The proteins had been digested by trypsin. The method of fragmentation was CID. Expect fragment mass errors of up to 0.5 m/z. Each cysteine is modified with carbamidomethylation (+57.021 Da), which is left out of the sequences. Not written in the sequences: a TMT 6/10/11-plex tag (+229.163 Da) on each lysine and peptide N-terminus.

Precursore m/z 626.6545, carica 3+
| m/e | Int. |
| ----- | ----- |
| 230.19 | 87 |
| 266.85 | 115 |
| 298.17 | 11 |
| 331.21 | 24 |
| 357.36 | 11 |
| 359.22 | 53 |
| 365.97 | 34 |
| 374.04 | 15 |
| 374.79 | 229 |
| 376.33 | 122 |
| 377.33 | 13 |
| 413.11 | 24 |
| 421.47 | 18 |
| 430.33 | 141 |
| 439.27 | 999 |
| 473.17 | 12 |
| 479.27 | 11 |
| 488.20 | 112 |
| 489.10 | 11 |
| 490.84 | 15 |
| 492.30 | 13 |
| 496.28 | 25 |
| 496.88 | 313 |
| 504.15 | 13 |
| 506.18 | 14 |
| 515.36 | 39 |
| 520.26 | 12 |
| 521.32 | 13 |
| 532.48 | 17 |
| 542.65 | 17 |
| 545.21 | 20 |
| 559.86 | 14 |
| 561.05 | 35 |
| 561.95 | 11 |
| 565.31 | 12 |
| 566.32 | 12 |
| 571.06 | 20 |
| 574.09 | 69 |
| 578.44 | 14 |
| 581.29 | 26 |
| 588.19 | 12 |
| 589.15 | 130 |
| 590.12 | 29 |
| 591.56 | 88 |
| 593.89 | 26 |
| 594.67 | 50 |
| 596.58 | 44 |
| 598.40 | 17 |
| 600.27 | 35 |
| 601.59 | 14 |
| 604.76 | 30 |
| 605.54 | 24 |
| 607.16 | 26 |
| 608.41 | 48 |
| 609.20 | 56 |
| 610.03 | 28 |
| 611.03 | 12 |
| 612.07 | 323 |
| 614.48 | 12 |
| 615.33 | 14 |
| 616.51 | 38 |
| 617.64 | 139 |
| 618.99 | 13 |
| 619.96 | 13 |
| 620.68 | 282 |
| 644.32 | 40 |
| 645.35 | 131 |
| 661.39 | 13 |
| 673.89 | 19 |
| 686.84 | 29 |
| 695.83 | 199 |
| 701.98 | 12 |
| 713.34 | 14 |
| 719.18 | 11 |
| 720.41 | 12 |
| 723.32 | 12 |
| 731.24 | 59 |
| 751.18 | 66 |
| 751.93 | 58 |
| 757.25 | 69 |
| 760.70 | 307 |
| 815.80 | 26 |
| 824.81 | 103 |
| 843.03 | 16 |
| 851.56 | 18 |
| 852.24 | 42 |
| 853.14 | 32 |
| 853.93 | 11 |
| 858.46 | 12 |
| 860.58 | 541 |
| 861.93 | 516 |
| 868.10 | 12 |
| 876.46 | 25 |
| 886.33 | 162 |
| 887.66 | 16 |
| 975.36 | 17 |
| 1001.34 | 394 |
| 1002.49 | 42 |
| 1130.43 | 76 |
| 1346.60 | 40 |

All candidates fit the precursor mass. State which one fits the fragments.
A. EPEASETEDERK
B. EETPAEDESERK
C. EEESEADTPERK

Pick B, EETPAEDESERK.

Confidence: very high
Explained peaks: 439.27 -> y5++; 1001.34 -> b7; 496.88 -> y6++; 760.70 -> y11++; 620.68 -> parent-H2O+++; 374.79 -> y4++ or y7+++; 695.83 -> y10++; 886.33 -> b6; 430.33 -> y5-H2O++ or y9+++; 645.35 -> y9++; 589.15 -> b3; 376.33 -> y1; 266.85 -> y2++; 488.20 -> b2; 1130.43 -> b8; 757.25 -> b5; 731.24 -> y4-NH3; 609.20 -> b9++; 1002.49 -> b7 iso1; 1346.60 -> b10; 644.32 -> y3-NH3; 600.27 -> b9-H2O++; 590.12 -> b3 iso1; 686.84 -> y10-H2O++; 377.33 -> y1 iso1; 489.10 -> b2 iso1